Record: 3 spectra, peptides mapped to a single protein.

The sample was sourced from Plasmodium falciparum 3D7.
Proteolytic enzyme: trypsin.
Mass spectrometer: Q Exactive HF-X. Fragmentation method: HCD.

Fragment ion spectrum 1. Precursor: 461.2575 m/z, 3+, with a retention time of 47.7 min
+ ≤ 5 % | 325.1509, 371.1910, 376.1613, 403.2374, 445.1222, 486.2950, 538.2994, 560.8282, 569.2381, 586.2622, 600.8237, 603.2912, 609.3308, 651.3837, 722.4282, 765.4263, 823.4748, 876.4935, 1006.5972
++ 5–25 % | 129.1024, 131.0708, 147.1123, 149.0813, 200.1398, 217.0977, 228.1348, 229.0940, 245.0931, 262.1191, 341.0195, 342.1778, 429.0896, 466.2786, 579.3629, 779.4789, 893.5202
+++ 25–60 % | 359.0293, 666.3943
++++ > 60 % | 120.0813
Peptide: FNNLNISLYRK (prob. 0.99)
Fragment ions:
y1: 147.1123
y3: 466.2786
y4: 579.3629
y5: 666.3943
y6: 779.4789
y7: 893.5202
y8: 1006.5972
y9^2: 560.8282
b2: 262.1191
b3: 376.1613
b5: 603.2912
y1-H2O: 129.1024
y7-NH3: 876.4935
b2-NH3: 245.0931
b5-NH3: 586.2622
b10-H2O^2: 609.3308
NL-CO internal: 200.1398
NL internal: 228.1348
NN internal: 229.0940
NNL internal: 342.1778
F immonium: 120.0813

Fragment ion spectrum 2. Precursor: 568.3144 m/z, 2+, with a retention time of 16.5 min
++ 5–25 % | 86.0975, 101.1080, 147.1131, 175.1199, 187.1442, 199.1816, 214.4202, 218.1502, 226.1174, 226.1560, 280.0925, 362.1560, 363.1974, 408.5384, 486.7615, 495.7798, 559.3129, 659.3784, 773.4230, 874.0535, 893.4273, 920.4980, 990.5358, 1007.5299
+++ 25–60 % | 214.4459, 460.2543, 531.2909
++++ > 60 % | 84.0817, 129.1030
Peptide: KSFNKAPTSR (prob. 0.99)
Fragment ions:
y1: 175.1199
y4: 460.2543
y5: 531.2909
y6: 659.3784
y8: 920.4980
y9: 1007.5299
b3: 363.1974
b7: 773.4230
a1: 101.1080
precursor-H2O^2: 559.3129
K-NH3 immonium: 84.0817

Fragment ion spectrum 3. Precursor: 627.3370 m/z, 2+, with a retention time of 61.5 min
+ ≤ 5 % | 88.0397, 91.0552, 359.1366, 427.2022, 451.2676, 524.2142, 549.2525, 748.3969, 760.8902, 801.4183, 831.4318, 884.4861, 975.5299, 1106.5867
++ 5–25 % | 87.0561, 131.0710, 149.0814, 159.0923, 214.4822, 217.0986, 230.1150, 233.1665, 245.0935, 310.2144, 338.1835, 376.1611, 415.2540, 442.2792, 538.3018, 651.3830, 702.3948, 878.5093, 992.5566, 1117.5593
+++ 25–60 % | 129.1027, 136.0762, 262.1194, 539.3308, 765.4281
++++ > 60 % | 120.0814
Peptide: FNNLNISLYR (prob. 0.99)
Fragment ions:
y2: 338.1835
y3: 451.2676
y4: 538.3018
y5: 651.3830
y6: 765.4281
y7: 878.5093
y8: 992.5566
y9: 1106.5867
b2: 262.1194
b3: 376.1611
y6-NH3: 748.3969
y8-NH3: 975.5299
b2-NH3: 245.0935
b3-NH3: 359.1366
N immonium: 87.0561
F immonium: 120.0814
Y immonium: 136.0762

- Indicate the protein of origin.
  Uncharacterized protein (PF3D7_0210900, O96191).

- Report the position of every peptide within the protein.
  KSFNKAPTSR (151-160), FNNLNISLYR (180-189), FNNLNISLYRK (180-190).

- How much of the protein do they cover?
  Together they cover 21 out of 284 residues (7%).